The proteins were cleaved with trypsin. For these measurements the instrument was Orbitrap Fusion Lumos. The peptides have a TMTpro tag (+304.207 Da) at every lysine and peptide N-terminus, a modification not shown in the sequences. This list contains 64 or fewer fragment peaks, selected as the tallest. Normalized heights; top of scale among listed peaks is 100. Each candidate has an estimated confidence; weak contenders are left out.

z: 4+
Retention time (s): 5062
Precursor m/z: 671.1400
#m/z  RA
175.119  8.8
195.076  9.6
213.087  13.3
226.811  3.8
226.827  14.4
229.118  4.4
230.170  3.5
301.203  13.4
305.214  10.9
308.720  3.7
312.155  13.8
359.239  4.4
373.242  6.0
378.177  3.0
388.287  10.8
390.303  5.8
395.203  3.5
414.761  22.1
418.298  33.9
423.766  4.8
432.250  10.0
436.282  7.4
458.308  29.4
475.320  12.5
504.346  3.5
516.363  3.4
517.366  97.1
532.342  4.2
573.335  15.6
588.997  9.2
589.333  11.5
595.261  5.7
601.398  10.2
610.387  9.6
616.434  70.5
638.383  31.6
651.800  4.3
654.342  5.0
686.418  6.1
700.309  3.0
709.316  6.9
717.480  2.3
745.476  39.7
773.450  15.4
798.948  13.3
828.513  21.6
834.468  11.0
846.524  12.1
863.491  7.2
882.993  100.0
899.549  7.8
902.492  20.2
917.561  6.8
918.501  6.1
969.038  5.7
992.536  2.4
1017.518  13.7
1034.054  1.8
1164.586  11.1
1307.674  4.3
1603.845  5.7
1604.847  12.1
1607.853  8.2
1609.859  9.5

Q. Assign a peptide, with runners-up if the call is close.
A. LVVETAPAKFDESIDVALR (near certain)

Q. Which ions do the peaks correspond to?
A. y1 at 175.119, internal VE at 229.118, tag ion at 305.214, y3 at 359.239, a1 at 390.303, b1 at 418.298, y4 at 458.308, internal AK at 504.346, b2 at 517.366, y5 at 573.335, y13^3+ at 588.997, y13^3+ isotope at 589.333, internal PAK at 601.398, b3 at 616.434, y6 at 686.418, a4 at 717.480, b4 at 745.476, y7 at 773.450, y11^2+ at 798.948, b5-H2O at 828.513, y12^2+ at 834.468, b5 at 846.524, internal PAKFD at 863.491, y13^2+ at 882.993, b6-H2O at 899.549, y8 at 902.492, b6 at 917.561, y15^2+ at 969.038, internal PAKFDE at 992.536, y9 at 1017.518, y10 at 1164.586

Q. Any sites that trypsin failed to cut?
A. Yes: after K9 (1 in all).

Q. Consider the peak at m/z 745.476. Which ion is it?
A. The peak at m/z 745.476 is assigned to b4, which represents the first 4 residues (LVVE), charge 1+.

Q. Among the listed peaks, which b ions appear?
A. b1, b2, b3, b4, b5 and b6.

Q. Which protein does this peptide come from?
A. Large ribosomal subunit protein uL1 (rplA, Q6MJ04), residues 27 to 45.